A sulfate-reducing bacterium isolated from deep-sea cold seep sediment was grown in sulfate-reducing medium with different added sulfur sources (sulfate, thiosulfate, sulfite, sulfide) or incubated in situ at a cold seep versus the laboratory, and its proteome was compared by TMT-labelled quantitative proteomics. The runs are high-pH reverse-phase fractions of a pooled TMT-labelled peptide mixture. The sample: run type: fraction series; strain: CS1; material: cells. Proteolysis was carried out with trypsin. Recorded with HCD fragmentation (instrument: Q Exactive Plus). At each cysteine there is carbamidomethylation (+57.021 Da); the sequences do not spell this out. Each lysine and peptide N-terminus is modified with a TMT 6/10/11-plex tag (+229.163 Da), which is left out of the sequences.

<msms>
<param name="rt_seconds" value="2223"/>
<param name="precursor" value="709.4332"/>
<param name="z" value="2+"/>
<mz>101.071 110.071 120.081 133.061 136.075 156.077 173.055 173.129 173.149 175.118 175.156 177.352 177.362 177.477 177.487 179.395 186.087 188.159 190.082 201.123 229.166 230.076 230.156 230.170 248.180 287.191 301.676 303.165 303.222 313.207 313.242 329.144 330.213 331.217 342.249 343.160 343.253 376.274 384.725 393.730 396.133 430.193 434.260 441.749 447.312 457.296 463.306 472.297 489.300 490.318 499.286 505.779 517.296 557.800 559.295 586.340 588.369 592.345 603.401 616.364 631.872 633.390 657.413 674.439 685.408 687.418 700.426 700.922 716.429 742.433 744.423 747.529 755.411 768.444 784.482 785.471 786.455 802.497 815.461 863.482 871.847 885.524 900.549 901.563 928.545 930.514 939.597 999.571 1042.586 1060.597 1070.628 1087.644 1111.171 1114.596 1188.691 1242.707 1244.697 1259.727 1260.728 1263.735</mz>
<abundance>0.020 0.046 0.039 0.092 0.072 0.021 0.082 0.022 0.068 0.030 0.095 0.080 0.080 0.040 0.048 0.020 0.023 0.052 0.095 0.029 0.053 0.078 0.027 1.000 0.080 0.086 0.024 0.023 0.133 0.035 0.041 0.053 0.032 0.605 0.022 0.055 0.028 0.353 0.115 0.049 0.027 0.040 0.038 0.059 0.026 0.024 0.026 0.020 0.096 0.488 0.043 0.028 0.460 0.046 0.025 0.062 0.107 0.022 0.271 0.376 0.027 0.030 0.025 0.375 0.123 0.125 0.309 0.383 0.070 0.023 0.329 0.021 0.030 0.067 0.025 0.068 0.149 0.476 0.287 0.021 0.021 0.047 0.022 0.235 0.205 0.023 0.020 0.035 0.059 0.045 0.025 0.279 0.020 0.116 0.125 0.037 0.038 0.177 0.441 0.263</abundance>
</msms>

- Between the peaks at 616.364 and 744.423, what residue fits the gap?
  It works out to 128.059, which fits glutamine (Q) (residue mass 128.059).

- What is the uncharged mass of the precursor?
  A neutral mass of 1416.852 Da follows from (m/z − 1.00728) × 2.

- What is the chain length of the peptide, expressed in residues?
  Its length is 8 residues.

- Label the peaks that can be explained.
  376.274 -> y1; 490.318 -> y2; 603.401 -> y3; 674.439 -> y4; 802.497 -> y5; 901.563 -> y6; 1087.644 -> y7; 331.217 -> b1; 517.296 -> b2; 616.364 -> b3; 744.423 -> b4; 815.461 -> b5; 928.545 -> b6; 1042.586 -> b7; 657.413 -> y4-NH3; 785.471 -> y5-NH3; 499.286 -> b2-H2O; 303.222 -> a1; 489.300 -> a2; 588.369 -> a3; 716.429 -> a4; 900.549 -> a6; 700.426 -> p-H2O²⁺; 700.922 -> p-NH3²⁺; 101.071 -> Q immonium; 230.170 -> whole tag

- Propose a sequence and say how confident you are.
  TWVQAINK
Confidence: confident
Other possibilities: none

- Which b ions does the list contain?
  b1, b2, b3, b4, b5, b6 and b7.